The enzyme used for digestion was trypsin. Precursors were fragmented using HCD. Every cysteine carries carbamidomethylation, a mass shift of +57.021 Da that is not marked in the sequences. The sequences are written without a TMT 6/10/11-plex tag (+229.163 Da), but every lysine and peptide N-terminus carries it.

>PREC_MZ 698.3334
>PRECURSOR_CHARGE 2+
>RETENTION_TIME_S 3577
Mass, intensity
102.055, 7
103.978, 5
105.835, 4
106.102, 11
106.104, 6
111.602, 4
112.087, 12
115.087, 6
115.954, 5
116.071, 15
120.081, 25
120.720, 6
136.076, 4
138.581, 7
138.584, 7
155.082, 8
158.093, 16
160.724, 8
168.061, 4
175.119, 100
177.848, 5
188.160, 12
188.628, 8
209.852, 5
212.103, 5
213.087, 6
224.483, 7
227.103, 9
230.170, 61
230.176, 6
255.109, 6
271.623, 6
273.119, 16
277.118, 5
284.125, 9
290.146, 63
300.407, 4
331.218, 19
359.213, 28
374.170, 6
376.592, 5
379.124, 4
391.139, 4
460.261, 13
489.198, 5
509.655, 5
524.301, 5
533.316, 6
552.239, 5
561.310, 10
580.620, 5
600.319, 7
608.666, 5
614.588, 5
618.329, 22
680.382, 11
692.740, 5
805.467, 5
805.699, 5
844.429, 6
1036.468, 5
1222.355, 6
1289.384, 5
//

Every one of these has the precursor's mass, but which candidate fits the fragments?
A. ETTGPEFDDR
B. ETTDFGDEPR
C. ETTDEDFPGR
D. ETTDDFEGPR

A, peptide ETTGPEFDDR.

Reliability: confident
Labelled peaks: 102.055 -> imm E, 112.087 -> imm R-17, 120.081 -> imm F, 155.082 -> internal-GP, 158.093 -> y(1)-17, 175.119 -> y(1), 227.103 -> internal-PE, 230.170 -> whole tag, 273.119 -> y(2)-17, 277.118 -> internal-EF, 284.125 -> internal-GPE, 290.146 -> y(2), 331.218 -> a(1), 359.213 -> b(1), 374.170 -> internal-PEF, 460.261 -> b(2), 489.198 -> internal-PEFD, 533.316 -> a(3), 552.239 -> y(4), 561.310 -> b(3), 600.319 -> b(4)-18, 618.329 -> b(4), 844.429 -> b(6)